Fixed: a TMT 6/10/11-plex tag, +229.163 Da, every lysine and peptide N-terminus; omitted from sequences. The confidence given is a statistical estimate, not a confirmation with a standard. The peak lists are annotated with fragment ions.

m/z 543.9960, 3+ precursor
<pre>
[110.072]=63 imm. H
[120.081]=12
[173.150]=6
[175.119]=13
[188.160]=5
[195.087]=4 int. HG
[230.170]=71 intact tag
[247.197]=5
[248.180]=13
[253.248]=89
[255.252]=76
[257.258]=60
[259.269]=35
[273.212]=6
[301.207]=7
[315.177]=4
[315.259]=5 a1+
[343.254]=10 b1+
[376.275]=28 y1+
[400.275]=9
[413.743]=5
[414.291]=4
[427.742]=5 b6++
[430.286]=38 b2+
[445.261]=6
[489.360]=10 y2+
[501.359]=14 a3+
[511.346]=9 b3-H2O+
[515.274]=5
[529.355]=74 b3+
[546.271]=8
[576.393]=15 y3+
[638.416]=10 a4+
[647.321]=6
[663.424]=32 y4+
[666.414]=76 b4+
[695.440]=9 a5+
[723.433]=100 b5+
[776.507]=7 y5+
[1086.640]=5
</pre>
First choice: LSVHGMISSLK
Match confidence: secure, 99%
Elemental formula: C67[13C]8H130N16[15N]2O19S
Theoretical neutral mass: 1628.9689 Da
Mass error: -1.7 ppm
Matched intensity: 61%
Bonds covered: 10 of 10
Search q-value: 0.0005
Species: Pisum sativum
Neutral mass: 1628.966 Da
Stretches of unproven order: none

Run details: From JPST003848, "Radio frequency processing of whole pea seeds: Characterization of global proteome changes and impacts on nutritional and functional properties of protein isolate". The sample analysed here came from Lathyrus oleraceus subsp. oleraceus. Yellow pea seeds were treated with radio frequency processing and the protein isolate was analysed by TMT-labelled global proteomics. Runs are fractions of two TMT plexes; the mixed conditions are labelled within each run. Sample details: material: seed protein isolate. Digestion was done with trypsin. Measurements were performed with Q Exactive as the instrument.